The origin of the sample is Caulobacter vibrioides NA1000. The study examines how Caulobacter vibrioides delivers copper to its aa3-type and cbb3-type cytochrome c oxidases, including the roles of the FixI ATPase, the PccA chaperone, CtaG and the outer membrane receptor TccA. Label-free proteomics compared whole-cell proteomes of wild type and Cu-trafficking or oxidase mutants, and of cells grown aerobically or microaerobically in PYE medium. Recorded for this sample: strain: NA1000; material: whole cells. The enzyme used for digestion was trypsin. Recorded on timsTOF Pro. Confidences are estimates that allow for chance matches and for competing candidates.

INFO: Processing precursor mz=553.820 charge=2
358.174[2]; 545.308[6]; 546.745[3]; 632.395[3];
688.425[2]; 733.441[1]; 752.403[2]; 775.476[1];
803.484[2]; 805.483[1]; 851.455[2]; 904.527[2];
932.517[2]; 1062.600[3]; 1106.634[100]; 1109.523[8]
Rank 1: RVVYLTAER
Reliability: highly likely
Modified residues: none; Formula: C49H83N15O14; Share of listed intensity explained: 84%; Organism: Caulobacter vibrioides
Ion assignments:
358.174[2] y(3)-NH3+; 545.308[6] precursor-NH3++; 546.745[3] unassigned; 632.395[3] unassigned;
688.425[2] unassigned; 733.441[1] unassigned; 752.403[2] y(6)+; 775.476[1] unassigned;
803.484[2] b(7)+; 805.483[1] unassigned; 851.455[2] y(7)+; 904.527[2] a(8)+;
932.517[2] b(8)+; 1062.600[3] unassigned; 1106.634[100] precursor+; 1109.523[8] unassigned